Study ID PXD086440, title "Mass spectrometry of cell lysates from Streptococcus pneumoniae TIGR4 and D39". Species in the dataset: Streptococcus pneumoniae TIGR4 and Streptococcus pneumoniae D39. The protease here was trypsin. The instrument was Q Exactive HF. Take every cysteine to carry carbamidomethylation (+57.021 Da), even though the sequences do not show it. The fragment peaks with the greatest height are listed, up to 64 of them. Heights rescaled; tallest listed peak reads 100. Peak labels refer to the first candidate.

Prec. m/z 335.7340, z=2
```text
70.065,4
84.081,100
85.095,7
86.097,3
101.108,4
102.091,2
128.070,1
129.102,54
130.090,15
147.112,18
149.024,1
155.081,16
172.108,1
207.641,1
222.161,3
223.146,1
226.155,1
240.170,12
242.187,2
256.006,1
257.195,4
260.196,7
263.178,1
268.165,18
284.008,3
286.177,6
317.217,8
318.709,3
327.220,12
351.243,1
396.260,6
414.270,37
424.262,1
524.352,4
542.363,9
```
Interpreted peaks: nothing assigned
Proposed sequence: no peptide assigned
Neutral mass: 669.453 Da